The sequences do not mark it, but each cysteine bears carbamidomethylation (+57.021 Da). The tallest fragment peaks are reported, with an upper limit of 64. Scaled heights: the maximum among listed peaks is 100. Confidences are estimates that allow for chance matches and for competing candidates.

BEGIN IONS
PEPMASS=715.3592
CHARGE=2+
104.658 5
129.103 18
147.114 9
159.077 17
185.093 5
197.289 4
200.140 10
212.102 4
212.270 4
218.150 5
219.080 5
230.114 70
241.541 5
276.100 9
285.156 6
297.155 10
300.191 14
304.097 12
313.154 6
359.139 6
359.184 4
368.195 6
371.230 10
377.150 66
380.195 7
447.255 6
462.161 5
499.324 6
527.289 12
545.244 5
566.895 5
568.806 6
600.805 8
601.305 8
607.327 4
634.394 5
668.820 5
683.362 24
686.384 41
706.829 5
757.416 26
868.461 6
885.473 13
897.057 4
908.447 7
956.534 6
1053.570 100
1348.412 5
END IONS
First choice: TGAM[+15.9949]PAQAPAAASAAK
How sure: secure, 99%
Chemical formula: C59H100N18O21S | Theoretical neutral mass: 1428.7031 Da | Precursor mass error: +0.5 ppm | Intensity explained: 79% | Cleavages seen: 9 of 15 | Order taken from the database: T1-G2, P5-A6, P9-A11, A12-A14
Annotation: 147.114 -> y1, 218.150 -> y2, 447.255 -> y5, 686.384 -> y8, 757.416 -> y9, 885.473 -> y10, 1053.570 -> y12, 527.289 -> y12++, 600.805 -> y13++, 159.077 -> b2, 230.114 -> b3, 377.150 -> b4, 545.244 -> b6, 129.103 -> y1-H2O, 200.140 -> y2-H2O, 868.461 -> y10-NH3, 568.806 -> y13-CH4SO++, 212.102 -> b3-H2O, 313.154 -> b4-CH4SO, 359.139 -> b4-H2O, 683.362 -> precursor-CH4SO++, 219.080 -> int. AM[+15.9949], 276.100 -> int. GAM[+15.9949], 297.155 -> int. PAQ, 368.195 -> int. PAQA, 601.305 -> y13++ 13C

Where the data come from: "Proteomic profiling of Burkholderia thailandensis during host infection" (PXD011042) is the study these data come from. Organisms in this study: Homo sapiens and Burkholderia thailandensis. Sample conditions: extract: total lysate (input); fraction: gel band 9. Protease for the digest: trypsin. The spectra were recorded on Q Exactive.